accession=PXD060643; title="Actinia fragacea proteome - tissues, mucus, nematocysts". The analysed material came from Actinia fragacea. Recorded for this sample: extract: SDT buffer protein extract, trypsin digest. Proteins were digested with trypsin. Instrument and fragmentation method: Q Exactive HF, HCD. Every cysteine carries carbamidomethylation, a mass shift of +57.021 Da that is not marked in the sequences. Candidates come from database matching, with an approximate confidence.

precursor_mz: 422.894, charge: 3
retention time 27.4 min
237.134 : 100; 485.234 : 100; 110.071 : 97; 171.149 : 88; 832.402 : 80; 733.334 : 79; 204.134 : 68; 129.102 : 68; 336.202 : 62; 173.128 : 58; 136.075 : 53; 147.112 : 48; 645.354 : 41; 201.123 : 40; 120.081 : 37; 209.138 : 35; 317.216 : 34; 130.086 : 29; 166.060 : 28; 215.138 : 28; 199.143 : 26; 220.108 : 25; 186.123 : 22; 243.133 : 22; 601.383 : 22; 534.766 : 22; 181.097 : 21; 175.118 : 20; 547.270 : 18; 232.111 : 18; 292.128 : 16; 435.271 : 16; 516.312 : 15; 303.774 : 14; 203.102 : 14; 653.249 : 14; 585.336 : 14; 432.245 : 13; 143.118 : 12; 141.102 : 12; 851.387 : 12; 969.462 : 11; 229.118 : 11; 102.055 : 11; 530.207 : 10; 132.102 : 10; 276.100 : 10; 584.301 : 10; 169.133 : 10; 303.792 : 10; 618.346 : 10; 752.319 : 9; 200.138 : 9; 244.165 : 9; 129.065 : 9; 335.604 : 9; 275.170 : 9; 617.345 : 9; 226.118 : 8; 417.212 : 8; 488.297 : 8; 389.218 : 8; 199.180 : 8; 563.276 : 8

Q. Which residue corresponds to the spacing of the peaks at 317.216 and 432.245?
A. The difference is 115.029, which corresponds to aspartate (D), residue mass 115.027.

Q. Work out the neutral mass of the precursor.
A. 1265.660 Da, obtained as 3 × (m/z − 1.00728).

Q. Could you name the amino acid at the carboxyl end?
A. Lysine, i.e. K.

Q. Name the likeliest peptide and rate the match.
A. VVVHVGEDDLGK
P(correct): 99%

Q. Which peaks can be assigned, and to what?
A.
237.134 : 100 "int. VH"; 485.234 : 100 "y_9^2"; 110.071 : 97 "imm. H"; 171.149 : 88 "a_2"; 832.402 : 80 "y_8"; 733.334 : 79 "y_7"; 204.134 : 68 "y_2"; 129.102 : 68 "y_1-H2O"; 336.202 : 62 "int. VVH"; 173.128 : 58 "unassigned"; 136.075 : 53 "unassigned"; 147.112 : 48 "y_1"; 645.354 : 41 "unassigned"; 201.123 : 40 "int. DL-CO"; 120.081 : 37 "unassigned"; 209.138 : 35 "int. VH-CO"; 317.216 : 34 "y_3"; 130.086 : 29 "y_1-NH3"; 166.060 : 28 "unassigned"; 215.138 : 28 "unassigned"; 199.143 : 26 "b_2"; 220.108 : 25 "unassigned"; 186.123 : 22 "y_2-H2O"; 243.133 : 22 "unassigned"; 601.383 : 22 "unassigned"; 534.766 : 22 "y_10^2"; 181.097 : 21 "unassigned"; 175.118 : 20 "unassigned"; 547.270 : 18 "y_5"; 232.111 : 18 "unassigned"; 292.128 : 16 "unassigned"; 435.271 : 16 "b_4"; 516.312 : 15 "unassigned"; 303.774 : 14 "unassigned"; 203.102 : 14 "unassigned"; 653.249 : 14 "unassigned"; 585.336 : 14 "unassigned"; 432.245 : 13 "y_4"; 143.118 : 12 "unassigned"; 141.102 : 12 "unassigned"; 851.387 : 12 "unassigned"; 969.462 : 11 "y_9"; 229.118 : 11 "int. DL"; 102.055 : 11 "imm. E"; 530.207 : 10 "unassigned"; 132.102 : 10 "unassigned"; 276.100 : 10 "unassigned"; 584.301 : 10 "y_11^2"; 169.133 : 10 "unassigned"; 303.792 : 10 "unassigned"; 618.346 : 10 "unassigned"; 752.319 : 9 "unassigned"; 200.138 : 9 "unassigned"; 244.165 : 9 "unassigned"; 129.065 : 9 "unassigned"; 335.604 : 9 "unassigned"; 275.170 : 9 "unassigned"; 617.345 : 9 "unassigned"; 226.118 : 8 "unassigned"; 417.212 : 8 "unassigned"; 488.297 : 8 "unassigned"; 389.218 : 8 "unassigned"; 199.180 : 8 "unassigned"; 563.276 : 8 "unassigned"

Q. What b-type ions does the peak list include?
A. b2 and b4.

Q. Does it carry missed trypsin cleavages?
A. There are none.